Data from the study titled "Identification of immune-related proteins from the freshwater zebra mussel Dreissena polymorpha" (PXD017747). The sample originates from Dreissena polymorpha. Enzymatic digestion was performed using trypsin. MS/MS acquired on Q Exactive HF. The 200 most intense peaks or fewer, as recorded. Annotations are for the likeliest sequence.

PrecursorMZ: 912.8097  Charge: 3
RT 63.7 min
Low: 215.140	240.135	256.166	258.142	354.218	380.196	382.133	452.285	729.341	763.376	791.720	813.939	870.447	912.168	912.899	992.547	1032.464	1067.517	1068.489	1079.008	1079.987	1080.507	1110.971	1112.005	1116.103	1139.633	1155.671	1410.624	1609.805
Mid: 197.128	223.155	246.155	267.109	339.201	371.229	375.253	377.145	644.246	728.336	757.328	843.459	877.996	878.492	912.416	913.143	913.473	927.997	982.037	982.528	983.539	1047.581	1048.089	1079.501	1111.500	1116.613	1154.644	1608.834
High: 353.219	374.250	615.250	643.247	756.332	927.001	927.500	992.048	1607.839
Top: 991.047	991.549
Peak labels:
y3	374.25
y8	843.46
y11	1154.64
y16++	878.00
y18++	991.05
y19++	1047.58
y20++	1116.10
b3	377.15
b5	643.25
b6	756.33
y9-NH3	927.50
y18-H2O++	982.04
y18-NH3++	982.53
a5	615.25
a6	728.34
int(IT-H2O)	197.13
int(IT)	215.14
int(SIG-H2O)	240.14
int(SIG)	258.14
int(EH)	267.11
int(DEH)	382.13
y3 isotope	375.25
b5 isotope	644.25
a6 isotope	729.34
y16++ isotope	878.49
y18++ isotope	991.55
y18++ 2nd isotope	992.05
y18++ 3rd isotope	992.55
y19++ isotope	1048.09
y20++ isotope	1116.61
ID: FNDEHIPESPFRIPITPSIGDARK
Conf.: 90%
Modified residues: none
Elemental formula: C123H190N34O37
Share of listed intensity explained: 66%
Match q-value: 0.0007
Precursor neutral mass: 2735.407 Da